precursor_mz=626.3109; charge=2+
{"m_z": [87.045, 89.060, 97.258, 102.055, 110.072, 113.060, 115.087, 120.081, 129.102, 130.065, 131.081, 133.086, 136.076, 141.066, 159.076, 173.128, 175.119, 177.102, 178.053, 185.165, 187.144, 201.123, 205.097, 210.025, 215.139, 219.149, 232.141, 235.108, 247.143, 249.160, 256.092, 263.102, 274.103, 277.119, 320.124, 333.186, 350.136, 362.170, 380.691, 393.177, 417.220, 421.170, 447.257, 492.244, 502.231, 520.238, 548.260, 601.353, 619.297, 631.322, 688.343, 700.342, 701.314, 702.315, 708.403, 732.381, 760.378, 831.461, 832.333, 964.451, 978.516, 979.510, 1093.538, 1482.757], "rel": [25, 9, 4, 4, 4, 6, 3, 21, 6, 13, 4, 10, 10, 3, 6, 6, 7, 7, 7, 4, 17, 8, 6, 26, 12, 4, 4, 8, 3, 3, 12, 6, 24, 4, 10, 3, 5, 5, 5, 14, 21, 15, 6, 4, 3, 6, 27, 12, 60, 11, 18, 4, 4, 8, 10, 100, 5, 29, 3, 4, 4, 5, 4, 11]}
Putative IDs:
1) ASDFVLAMGQGR | 0.99
Monoisotopic mass: 1250.6078 Da; Mass error: -0.4 ppm; Intensity explained: 53%; Backbone bonds with an ion: 9 of 11; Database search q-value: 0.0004; Measured neutral mass: 1250.607 Da
Ions assigned: {"imm. F": 120.08, "a2": 131.08, "b2-H2O": 141.07, "b2": 159.08, "y1": 175.12, "int. FV-CO": 219.15, "y2": 232.14, "int. DF-CO": 235.11, "int. FV": 247.14, "b3-H2O": 256.09, "int. DF": 263.10, "b3": 274.10, "int. SDF": 350.14, "int. DFV": 362.17, "a4": 393.18, "y4": 417.22, "b4": 421.17, "a5": 492.24, "b5-H2O": 502.23, "b5": 520.24, "y5": 548.26, "y6": 619.30, "y7": 732.38, "y9": 978.52, "y9+i": 979.51, "y10": 1093.54}

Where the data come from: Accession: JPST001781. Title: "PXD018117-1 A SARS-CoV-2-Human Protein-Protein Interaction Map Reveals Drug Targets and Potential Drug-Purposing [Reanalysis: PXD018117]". The protease here was trypsin. Data acquired on Q Exactive Plus.